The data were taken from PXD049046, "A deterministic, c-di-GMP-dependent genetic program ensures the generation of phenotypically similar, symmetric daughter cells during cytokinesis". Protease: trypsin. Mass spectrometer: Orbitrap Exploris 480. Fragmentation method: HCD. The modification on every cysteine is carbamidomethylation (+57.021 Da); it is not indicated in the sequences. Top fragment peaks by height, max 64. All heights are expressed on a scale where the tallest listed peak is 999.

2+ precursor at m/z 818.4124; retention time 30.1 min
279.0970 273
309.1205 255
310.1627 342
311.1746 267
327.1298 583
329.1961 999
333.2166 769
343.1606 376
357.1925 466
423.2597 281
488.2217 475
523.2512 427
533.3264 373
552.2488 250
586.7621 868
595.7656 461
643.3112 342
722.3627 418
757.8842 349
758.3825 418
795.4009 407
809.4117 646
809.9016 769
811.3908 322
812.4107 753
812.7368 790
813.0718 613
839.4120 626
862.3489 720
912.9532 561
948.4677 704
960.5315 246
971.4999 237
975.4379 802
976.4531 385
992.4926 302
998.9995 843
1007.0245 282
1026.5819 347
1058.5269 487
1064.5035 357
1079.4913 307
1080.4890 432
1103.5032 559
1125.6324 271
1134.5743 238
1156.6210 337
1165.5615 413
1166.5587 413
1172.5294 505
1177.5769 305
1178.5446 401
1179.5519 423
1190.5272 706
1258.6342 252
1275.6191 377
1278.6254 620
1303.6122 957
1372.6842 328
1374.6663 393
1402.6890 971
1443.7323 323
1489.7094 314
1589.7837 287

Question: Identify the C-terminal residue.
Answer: Lysine, i.e. K.

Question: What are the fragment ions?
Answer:
333.2166,y3 +VSK
533.3264,y5 +SI
862.3489,b7
975.4379,b8 +L
488.2217,b8 2+
1103.5032,b9 +Q
552.2488,b9 2+
1190.5272,b10 +S
595.7656,b10 2+
1303.6122,b11 +I
1402.6890,b12 +V
1489.7094,b13 +S
1172.5294,b10-H2O
586.7621,b10-H2O 2+
643.3112,b11-H2O 2+
1275.6191,a11
809.4117,precursor-H2O 2+
809.9016,precursor-NH3 2+
357.1925,internal GWL

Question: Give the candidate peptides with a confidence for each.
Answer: RDESMGWLQSIVSK (0.99)

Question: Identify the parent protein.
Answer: NADH-quinone oxidoreductase subunit B (nuoB, Q1D8S3), residues 14 to 27.

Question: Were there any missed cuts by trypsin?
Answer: 1, on the C-terminal side of R1.

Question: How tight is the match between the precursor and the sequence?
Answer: Calculated m/z 818.4116 implies an error of +1.0 ppm.

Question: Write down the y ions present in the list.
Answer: y3 and y5.